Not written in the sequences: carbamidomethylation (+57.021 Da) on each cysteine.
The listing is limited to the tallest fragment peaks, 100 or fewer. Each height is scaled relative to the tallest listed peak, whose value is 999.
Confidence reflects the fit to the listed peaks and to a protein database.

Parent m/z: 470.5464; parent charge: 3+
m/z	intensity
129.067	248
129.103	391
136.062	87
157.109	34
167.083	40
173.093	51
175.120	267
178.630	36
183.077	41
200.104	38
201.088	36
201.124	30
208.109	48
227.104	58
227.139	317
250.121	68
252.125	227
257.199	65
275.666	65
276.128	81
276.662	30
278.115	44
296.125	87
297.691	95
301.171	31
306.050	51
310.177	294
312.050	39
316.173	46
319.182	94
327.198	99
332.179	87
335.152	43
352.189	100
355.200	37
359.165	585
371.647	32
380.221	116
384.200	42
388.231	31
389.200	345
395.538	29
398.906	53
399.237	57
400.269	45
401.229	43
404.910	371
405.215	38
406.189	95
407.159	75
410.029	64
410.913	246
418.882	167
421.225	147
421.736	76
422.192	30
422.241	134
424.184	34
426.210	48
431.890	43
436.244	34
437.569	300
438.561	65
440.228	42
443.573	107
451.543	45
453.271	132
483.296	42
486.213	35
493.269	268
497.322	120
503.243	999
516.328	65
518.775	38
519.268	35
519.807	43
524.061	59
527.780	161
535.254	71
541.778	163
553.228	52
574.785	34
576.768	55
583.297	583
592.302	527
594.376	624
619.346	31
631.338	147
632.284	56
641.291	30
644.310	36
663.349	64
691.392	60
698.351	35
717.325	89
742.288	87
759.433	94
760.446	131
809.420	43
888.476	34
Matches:
1) GAES(ph)PEKKPACR, 99%
Chemical formula: C54H93N18O22PS | Share of listed intensity explained: 31% | Backbone bonds with an ion: 11 of 11 | Neutral mass: 1408.617 Da
Peak identities: 175.12 (y1) | 335.15 (y2) | 406.19 (y3) | 503.24 (y4) | 252.13 (y4(2+)) | 631.34 (y5) | 316.17 (y5(2+)) | 759.43 (y6) | 380.22 (y6(2+)) | 888.48 (y7) | 493.27 (y8(2+)) | 576.77 (y9(2+)) | 641.29 (y10(2+)) | 451.54 (y11(3+)) | 129.07 (b2) | 157.11 (y1-18) | 486.21 (y4-17) | 527.78 (y9-98(2+)) | 592.30 (y10-98(2+)) | 632.28 (y10-18(2+)) | 424.18 (b5-98) | 553.23 (b6-98) | 809.42 (b8-98) | 405.22 (b8-98(2+)) | 355.20 (internal-PEK) | 483.30 (internal-PEKK)

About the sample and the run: Organisms in this study: Saccharomyces cerevisiae and Homo sapiens. Run on Orbitrap Fusion Lumos.